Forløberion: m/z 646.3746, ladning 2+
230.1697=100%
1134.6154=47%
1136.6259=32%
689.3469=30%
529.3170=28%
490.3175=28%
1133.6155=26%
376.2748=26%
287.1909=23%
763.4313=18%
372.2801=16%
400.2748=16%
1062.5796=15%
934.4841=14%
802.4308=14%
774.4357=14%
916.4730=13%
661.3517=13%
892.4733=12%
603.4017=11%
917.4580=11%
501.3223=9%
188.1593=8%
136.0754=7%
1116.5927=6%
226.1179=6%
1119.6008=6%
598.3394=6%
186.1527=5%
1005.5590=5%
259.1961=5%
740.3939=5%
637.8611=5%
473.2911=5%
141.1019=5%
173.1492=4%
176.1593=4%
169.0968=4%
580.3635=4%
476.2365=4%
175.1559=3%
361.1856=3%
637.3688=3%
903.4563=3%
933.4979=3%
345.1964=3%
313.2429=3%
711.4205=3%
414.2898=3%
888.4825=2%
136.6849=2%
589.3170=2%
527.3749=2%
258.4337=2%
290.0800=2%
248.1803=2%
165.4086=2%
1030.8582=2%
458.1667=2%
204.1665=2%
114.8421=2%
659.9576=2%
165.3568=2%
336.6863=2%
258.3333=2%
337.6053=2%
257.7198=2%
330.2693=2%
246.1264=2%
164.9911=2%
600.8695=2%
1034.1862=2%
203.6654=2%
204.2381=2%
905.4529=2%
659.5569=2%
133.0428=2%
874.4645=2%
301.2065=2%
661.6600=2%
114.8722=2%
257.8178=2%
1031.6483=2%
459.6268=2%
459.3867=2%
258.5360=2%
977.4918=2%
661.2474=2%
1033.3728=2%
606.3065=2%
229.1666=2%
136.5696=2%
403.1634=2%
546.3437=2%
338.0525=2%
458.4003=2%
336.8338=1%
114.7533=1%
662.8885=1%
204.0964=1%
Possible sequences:
- [TMT6plex]-GLEC[Carbamidomethyl]INK[TMT6plex]	firm
PTMs: a TMT 6/10/11-plex tag on the N-terminus, carbamidomethylation on C4 and a TMT 6/10/11-plex tag on K7 | Elemental formula: C50[13C]8H100N12[15N]2O16S | Calculated monoisotopic mass: 1290.7372 Da | Mass error: -1.9 ppm | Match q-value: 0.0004 | Measured neutral mass: 1290.735 Da | Order taken from the database: none
Peak labels: 133.0428 is imm. C(cam) | 230.1697 is intact tag | 259.1961 is a1 | 287.1909 is b1 | 372.2801 is a2 | 376.2748 is y1 | 400.2748 is b2 | 403.1634 is internal LEC[Carbamidomethyl] | 473.2911 is y2-NH3 | 490.3175 is y2 | 501.3223 is a3 | 529.3170 is b3 | 603.4017 is y3 | 637.3688 is precursor-H2O^2+ | 637.8611 is precursor-NH3^2+ | 661.3517 is a4 | 689.3469 is b4 | 763.4313 is y4 | 774.4357 is a5 | 802.4308 is b5 | 874.4645 is y5-H2O | 888.4825 is a6 | 892.4733 is y5 | 916.4730 is b6 | 1005.5590 is y6

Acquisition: The origin of the sample is Mus musculus. The sample: material: primary lung fibroblasts; tmt channels: control, hypoosmotic, hyperosmotic, low temperature, high temperature (duplicates) mixed in one run. Digestion of the proteins employed trypsin. Instrument: Q Exactive (fragmentation by HCD).